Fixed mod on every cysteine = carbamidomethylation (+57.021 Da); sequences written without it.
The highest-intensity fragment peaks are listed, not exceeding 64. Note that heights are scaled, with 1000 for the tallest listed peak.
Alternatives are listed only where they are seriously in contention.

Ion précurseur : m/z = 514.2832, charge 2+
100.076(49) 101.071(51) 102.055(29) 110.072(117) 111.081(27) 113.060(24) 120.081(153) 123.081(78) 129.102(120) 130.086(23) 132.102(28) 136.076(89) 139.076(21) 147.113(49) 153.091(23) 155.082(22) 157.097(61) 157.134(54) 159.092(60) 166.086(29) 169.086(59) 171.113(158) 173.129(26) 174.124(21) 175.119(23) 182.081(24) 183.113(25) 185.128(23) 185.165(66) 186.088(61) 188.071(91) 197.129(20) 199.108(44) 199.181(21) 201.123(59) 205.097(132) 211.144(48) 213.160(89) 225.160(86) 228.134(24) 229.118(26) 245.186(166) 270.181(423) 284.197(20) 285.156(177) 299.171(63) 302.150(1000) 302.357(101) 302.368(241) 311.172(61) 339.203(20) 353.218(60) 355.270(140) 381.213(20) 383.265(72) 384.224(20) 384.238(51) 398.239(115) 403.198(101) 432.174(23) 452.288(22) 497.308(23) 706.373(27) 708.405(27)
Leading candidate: VGQLVGATPW, 0.99
Modifications: none
Matched intensity: 46%
Bond coverage: 7 of 9
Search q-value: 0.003
Measured neutral mass: 1026.552 Da
Cleavage: one end was not made by the enzyme
Peaks accounted for: 101.07 is immonium Q, 129.10 is a2, 157.10 is b2, 159.09 is immonium W, 205.10 is y1, 228.13 is internal-VGA, 270.18 is internal-LVG, 285.16 is b3, 299.17 is internal-GQL, 302.15 is y2, 381.21 is b4-NH3, 398.24 is b4, 403.20 is y3, 497.31 is b5, 708.41 is b8-H2O

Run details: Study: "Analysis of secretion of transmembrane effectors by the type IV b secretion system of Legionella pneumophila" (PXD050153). Sample: Legionella pneumophila. Cleaved with trypsin. Instrument: Q Exactive, HCD.